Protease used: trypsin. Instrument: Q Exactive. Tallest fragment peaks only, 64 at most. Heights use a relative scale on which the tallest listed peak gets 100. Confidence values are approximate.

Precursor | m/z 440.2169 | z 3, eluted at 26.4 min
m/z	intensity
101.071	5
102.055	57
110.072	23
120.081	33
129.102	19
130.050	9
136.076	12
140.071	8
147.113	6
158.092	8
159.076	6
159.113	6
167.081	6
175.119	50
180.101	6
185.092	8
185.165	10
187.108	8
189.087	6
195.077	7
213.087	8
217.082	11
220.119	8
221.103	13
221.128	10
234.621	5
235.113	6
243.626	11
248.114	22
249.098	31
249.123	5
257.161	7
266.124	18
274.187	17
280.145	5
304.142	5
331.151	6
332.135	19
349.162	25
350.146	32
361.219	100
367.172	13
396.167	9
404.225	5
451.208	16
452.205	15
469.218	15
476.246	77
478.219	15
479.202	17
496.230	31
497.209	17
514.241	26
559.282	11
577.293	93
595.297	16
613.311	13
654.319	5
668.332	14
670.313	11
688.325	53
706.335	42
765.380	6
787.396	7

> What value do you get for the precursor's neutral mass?
First m/z − 1.00728, then × 3: 1317.629 Da.

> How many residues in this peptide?
The peptide is 11 residues long.

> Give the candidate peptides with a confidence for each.
QHTFVETDSVR
Conf.: 0.99

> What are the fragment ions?
ion	m/z
y3	361.22
y5	577.29
y4	476.25
immonium E	102.06
y6-H2O	688.33
y1	175.12
y6	706.34
immonium F	120.08
b3-NH3	350.15
b2-NH3	249.10
b4-H2O	496.23
b4	514.24
b3-H2O	349.16
immonium H	110.07
b2-H2O	248.11
b2	266.12
y2	274.19
b5-H2O	595.30
b5	613.31
b3	367.17
internal-TD	217.08
y5-H2O	559.28
internal-TF-CO	221.13
internal-SV	187.11
y1-NH3	158.09
y7-H2O	787.40
y2-NH3	257.16
internal-TD-CO	189.09
internal-SV-CO	159.11
y5-H2O(2+)	280.15
a1	101.07
internal-TF	249.12

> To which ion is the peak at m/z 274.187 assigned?
Ion y2 is the peak at m/z 274.187: the last 2 residues (VR), charge 1+.

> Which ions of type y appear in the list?
y1, y2, y3, y4, y5 and y6.

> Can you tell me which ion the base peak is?
m/z 361.219 corresponds to y3, i.e. the last 3 residues (SVR), charge 1+.

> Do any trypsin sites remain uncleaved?
Zero missed sites.